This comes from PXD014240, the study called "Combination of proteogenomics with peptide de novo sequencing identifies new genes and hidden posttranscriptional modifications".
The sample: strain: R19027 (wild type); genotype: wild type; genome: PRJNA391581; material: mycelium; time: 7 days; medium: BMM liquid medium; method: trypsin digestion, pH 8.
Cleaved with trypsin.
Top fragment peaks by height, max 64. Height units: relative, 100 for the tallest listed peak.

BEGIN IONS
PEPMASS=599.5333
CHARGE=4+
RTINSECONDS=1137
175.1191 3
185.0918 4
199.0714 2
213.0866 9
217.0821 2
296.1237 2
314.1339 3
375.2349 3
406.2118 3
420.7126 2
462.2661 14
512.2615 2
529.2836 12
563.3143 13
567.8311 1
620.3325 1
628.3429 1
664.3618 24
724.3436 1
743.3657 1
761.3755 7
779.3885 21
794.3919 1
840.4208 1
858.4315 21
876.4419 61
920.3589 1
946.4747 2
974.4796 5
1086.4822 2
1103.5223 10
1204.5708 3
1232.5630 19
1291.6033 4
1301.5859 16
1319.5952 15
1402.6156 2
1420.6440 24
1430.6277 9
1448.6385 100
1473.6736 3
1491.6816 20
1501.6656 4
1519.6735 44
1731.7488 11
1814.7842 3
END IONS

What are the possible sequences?
1. RRTDGPQYEESEAPDTTSSIR (confident)

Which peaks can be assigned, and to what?
175.1191 = y1 | 375.2349 = y3 | 462.2661 = y4 | 563.3143 = y5 | 664.3618 = y6 | 779.3885 = y7 | 876.4419 = y8 | 529.2836 = b4 | 406.2118 = b7^2+ | 974.4796 = b8 | 1103.5223 = b9 | 1232.5630 = b10 | 1319.5952 = b11 | 1448.6385 = b12 | 1519.6735 = b13 | 1731.7488 = b15 | 761.3755 = y7-18 | 858.4315 = y8-18 | 512.2615 = b4-17 | 794.3919 = b7-17 | 1301.5859 = b11-18 | 1430.6277 = b12-18 | 1501.6656 = b13-18 | 1814.7842 = b16-18 | 1204.5708 = a10 | 1291.6033 = a11 | 1420.6440 = a12 | 1491.6816 = a13 | 185.0918 = PD-28 internal | 199.0714 = TD-18 internal | 213.0866 = PD internal | 217.0821 = TD internal | 296.1237 = PDT-18 internal | 314.1339 = PDT internal

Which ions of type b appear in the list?
b4, b7, b8, b9, b10, b11, b12, b13 and b15.

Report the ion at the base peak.
m/z 1448.6385: b12, the first 12 residues (RRTDGPQYEESE), charge 1+.

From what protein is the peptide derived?
Sister chromatid separation protein (SMACR_02771, A0A8S8ZVF6), residues 250 to 270.

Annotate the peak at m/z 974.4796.
The peak at m/z 974.4796 is assigned to b8, which represents the first 8 residues (RRTDGPQY), charge 1+.